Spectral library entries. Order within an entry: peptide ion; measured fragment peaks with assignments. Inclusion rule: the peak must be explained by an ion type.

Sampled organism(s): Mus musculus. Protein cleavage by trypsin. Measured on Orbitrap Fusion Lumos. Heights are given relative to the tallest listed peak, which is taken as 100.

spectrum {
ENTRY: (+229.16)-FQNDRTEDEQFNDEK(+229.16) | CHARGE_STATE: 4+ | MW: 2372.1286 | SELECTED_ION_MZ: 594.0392
m/e       Rel. Int. Ion
=============================
101.071   6         imm(Q)
102.055   9         imm(E)
120.081   65        imm(F)
217.082   4         int(ED-CO)
230.077   5         int(ND)
230.170   41        whole tag
244.157   3         y2-H2O^2+
245.077   4         int(ED)
262.118   4         int(FN)
376.275   81        y1
377.238   6         b1
445.737   6         b5^2+
487.307   20        y2-H2O
496.261   4         b6^2+
505.318   45        y2
552.270   3         b7-NH3^2+
560.782   15        b7^2+
569.787   4         y7^2+
602.334   5         y3-H2O
609.291   6         b8-H2O^2+
618.296   100       b8^2+
620.345   46        y3
673.812   3         b9-H2O^2+
682.817   72        b9^2+
717.361   16        y4-NH3
734.386   26        y4
737.841   6         b10-H2O^2+
738.337   8         b10-NH3^2+
746.846   83        b10^2+
811.865   3         b11-NH3^2+
820.380   9         b11^2+
864.429   7         y5-NH3
877.901   4         y12^2+
881.456   5         y5
}
How sure: firm, 99%

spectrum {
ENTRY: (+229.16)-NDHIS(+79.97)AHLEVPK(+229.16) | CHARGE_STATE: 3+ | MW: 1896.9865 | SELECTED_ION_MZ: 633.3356
m/e       Rel. Int. Ion
=============================
110.071   17        imm(H)
223.155   2         int(HI-CO)
230.170   13        whole tag
243.133   3         int(LE)
251.150   3         int(HI)
298.653   2         b3^2+
376.275   16        y1
389.705   4         b5-H3PO4^2+
425.224   9         b6-H3PO4^2+
459.240   17        b2
473.328   100       y2
476.295   4         y6^2+
493.753   42        b7-H3PO4^2+
550.295   11        b8-H3PO4^2+
550.797   12        b8-H3PO4^2+ isotope
572.396   14        y3
596.298   14        b3
600.677   14        precursor-H3PO4^3+
614.817   31        b9-H3PO4^2+
615.318   34        b9-H3PO4^2+ isotope
664.351   8         b10-H3PO4^2+
664.852   12        b10-H3PO4^2+ isotope
671.395   3         y10-H3PO4^2+
671.897   4         y10-H3PO4^2+ isotope
683.428   6         y4-H2O
701.439   26        y4
709.383   5         b4
778.404   6         b5-H3PO4
814.523   16        y5
849.440   19        b6-H3PO4
986.500   3         b7-H3PO4
}
How sure: firm, 99%

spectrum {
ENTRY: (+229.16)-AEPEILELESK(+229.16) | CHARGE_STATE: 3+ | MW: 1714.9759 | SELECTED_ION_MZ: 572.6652
m/e       Rel. Int. Ion
=============================
102.055   13        imm(E)
215.139   11        int(EI-CO)
230.170   48        whole tag
243.133   19        int(EI)
301.207   3         b1
344.214   3         y4-H2O^2+
376.275   49        y1
402.255   2         a2
430.249   23        b2
463.307   69        y2
574.339   10        y3-H2O
592.349   61        y3
628.349   6         a4
656.344   83        b4
705.433   34        y4
741.434   16        a5
751.418   4         b5-H2O
769.428   100       b5
816.466   7         y5-H2O
834.476   18        y5
854.515   3         a6
882.512   28        b6
947.559   5         y6
983.557   4         a7
1011.554  38        b7
}
How sure: firm, 99%

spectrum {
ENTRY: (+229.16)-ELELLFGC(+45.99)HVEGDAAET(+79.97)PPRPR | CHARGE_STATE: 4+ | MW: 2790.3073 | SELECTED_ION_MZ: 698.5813
m/e       Rel. Int. Ion
=============================
102.055   7         imm(E)
110.071   30        imm(H)
120.081   34        imm(F)
230.170   22        whole tag
272.171   9         y2
303.179   5         y5-NH3^2+
311.692   76        y5^2+
344.084   5         int(GC(+45.99)H)
353.211   12        y6-H3PO4^2+
359.212   4         b1
472.297   7         b2
488.769   22        y9-H3PO4^2+
508.298   6         y4-NH3
525.324   6         y4
574.792   13        y11-H3PO4^2+
601.339   26        b3
605.352   5         y5-NH3
622.377   13        y5
639.314   26        y12-H3PO4^2+
659.330   18        b9^2+
674.088   34        precursor-H3PO4^4+
674.340   100       precursor-H3PO4^4+ isotope
674.590   40        precursor-H3PO4^4+ 2nd isotope
688.849   33        y13-H3PO4^2+
708.864   9         b10^2+
714.423   37        b4
757.377   6         y14-H3PO4^2+
773.384   7         b11^2+
799.512   4         a5
827.506   30        b5
859.409   17        b13^2+
860.390   10        y16-H3PO4^2+
894.926   8         b14^2+
930.445   6         b15^2+
933.919   9         y17-H3PO4^2+
974.573   11        b6
1031.594  17        b7
1036.485  9         b17-H3PO4^2+
1180.592  24        b8
}
How sure: firm, 99%

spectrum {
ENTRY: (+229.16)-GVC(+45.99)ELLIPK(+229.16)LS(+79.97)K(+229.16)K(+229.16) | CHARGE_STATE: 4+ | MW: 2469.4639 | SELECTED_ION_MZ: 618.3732
m/e       Rel. Int. Ion
=============================
230.170   5         whole tag
367.270   3         y2^2+
376.275   2         y1
386.259   2         b2
489.980   1         y6^3+
535.256   1         b3
593.878   49        precursor-H3PO4^4+
594.129   100       precursor-H3PO4^4+ isotope
614.121   2         precursor-NH3^4+
664.299   8         b4
685.477   22        y6-H3PO4^2+
734.464   4         y6^2+
742.020   3         y7-H3PO4^2+
749.387   1         a5
777.382   13        b5
798.561   1         y8-H3PO4^2+
820.486   1         b11-H3PO4^2+
890.466   11        b6
1003.549  3         b7
}
How sure: firm, 99%